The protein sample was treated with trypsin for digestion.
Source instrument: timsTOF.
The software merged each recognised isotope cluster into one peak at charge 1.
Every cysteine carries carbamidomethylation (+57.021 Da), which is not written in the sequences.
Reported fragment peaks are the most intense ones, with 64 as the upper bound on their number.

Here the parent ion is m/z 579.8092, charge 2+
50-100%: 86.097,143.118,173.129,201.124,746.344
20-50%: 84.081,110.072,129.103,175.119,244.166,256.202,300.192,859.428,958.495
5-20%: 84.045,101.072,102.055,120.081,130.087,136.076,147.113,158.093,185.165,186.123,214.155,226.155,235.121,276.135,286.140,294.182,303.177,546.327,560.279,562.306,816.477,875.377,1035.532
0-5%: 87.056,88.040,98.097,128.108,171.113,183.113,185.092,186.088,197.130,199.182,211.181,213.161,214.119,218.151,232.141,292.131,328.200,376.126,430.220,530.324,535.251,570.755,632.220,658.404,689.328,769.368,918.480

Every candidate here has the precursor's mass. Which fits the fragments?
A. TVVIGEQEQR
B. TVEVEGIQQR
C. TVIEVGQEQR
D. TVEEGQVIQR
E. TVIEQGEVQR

A - TVVIGEQEQR. Matched fragment ions of the b and y series: 10 for A, 4 for B, 5 for C, 4 for D and 4 for E.

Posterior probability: 99%
Peaks accounted for: IG-CO internal at 143.118 | b2 at 201.124 | a2 at 173.129 | y6 at 746.344 | immonium L/I at 86.097 | y7 at 859.428 | y8 at 958.495 | y1 at 175.119 | b3 at 300.192 | VI-CO internal at 185.165 | immonium Q at 101.072 | immonium E-H2O at 84.045 | immonium E at 102.055 | y2 at 303.177 | y1-NH3 at 158.093 | y4 at 560.279 | b2-H2O at 183.113 | IG internal at 171.113 | VI internal at 213.161 | y5 at 689.328 | y7++ at 430.220